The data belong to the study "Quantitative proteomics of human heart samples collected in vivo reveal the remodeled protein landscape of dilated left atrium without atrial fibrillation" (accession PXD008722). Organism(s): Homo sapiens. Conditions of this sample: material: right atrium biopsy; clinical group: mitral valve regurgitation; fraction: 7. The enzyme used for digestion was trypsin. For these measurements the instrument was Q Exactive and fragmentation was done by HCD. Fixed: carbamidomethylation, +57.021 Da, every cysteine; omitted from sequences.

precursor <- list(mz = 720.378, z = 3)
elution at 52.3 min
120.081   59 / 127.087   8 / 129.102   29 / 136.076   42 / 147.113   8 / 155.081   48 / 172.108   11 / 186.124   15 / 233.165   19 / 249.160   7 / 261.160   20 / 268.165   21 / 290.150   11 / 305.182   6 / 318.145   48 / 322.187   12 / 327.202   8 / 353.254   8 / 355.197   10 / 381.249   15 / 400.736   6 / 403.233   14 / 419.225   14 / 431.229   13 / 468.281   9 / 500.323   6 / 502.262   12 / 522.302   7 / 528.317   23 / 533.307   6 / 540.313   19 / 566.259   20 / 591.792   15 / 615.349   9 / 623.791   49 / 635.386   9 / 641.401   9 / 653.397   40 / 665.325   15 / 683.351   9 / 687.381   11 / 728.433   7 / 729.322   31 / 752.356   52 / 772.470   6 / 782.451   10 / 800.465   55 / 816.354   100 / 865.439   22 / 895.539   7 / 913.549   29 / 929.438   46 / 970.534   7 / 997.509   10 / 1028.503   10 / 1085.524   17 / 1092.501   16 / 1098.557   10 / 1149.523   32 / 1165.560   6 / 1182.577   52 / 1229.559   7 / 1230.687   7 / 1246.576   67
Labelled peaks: y(7) at 816.354 | y(11) at 1246.576 | immonium F at 120.081 | b(8) at 800.465 | y(7)-CH4SO at 752.356 | y(11)-CH4SO at 1182.577 | y(11) 2+ at 623.791 | int(PGY) at 318.145 | int(PG) at 155.081 | y(8) at 929.438 | immonium Y at 136.076 | b(7) at 653.397 | y(10) at 1149.523 | y(6) at 729.322 | y(1)-H2O at 129.102 | b(9) at 913.549 | int(PGIIF) at 528.317 | y(8)-CH4SO at 865.439 | int(PGI) at 268.165 | y(5) at 566.259 | int(IF) at 261.160 | int(IF-CO) at 233.165 | b(6) at 540.313 | y(10)-CH4SO at 1085.524 | y(9) at 1092.501 | y(6)-CH4SO at 665.325 | b(2) at 186.124 | y(11)-CH4SO 2+ at 591.792 | int(PGII) at 381.249 | y(4) at 419.225 | int(IPGY) at 431.229 | y(5)-CH4SO at 502.262 | b(8)-H2O at 782.451 | int(SPGI) at 355.197 | y(9)-CH4SO at 1028.503 | b(7)-H2O at 635.386 | int(PGIIFI) at 641.401 | b(7) 2+ at 327.202 | y(1) at 147.113 | int(PG-CO) at 127.087 | b(12) at 1230.687 | b(6)-H2O at 522.302 | y(11)-NH3 at 1229.559 | b(9)-H2O at 895.539 | y(3) at 305.182 | b(8) 2+ at 400.736 | a(8) at 772.470
Interpretation: GKSPGIIFIPGYLSYM(ox)NGTK 0.99
Mods: oxidation on M16; Elemental formula: C100H155N23O28S; Intensity explained: 88%; Bond coverage: 14 of 19; Organism: Homo sapiens